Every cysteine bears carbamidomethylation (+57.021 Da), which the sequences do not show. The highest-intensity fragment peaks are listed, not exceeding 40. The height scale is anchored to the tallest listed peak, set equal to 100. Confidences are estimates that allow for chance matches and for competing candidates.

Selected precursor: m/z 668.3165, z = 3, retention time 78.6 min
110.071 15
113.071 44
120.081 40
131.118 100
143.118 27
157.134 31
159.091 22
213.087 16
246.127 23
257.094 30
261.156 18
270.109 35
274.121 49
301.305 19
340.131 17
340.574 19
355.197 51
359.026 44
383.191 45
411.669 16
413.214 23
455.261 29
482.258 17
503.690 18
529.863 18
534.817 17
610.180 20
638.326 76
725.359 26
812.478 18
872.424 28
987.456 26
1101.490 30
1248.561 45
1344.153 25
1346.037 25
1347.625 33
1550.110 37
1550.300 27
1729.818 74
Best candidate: LCPDGLVFNDFSPQHEK
Probability correct: 99%
Calculated monoisotopic mass: 2001.9255 Da | Precursor mass error: +1.1 ppm | Intensity explained: 46% | Backbone bonds with an ion: 9 of 16 | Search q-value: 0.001 | Protein: Cuticular protein analogous to peritrophins 3-B precursor (Cpap3-b, A0A7M6UVG4) | Organism: Apis mellifera | Stretches of unproven order: L1-C2, P3-L6, P13-Q14, H15-K17
Identified fragments:
m/z 638.33: y_5+
m/z 1729.82: y_15+
m/z 274.12: b_2+
m/z 1248.56: y_10+
m/z 383.19: internal-PDGL
m/z 120.08: immonium F
m/z 270.11: internal-PDG
m/z 1347.63: y_11+
m/z 1101.49: y_9+
m/z 872.42: y_7+
m/z 725.36: y_6+
m/z 987.46: y_8+
m/z 413.21: y_3+
m/z 246.13: a_2+
m/z 482.26: internal-PDGLV
m/z 110.07: immonium H

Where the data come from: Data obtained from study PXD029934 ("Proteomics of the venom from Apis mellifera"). Sample origin: Apis mellifera. Sample details: material: crude venom. The proteins were cleaved with trypsin. For these measurements the instrument was Q Exactive HF-X.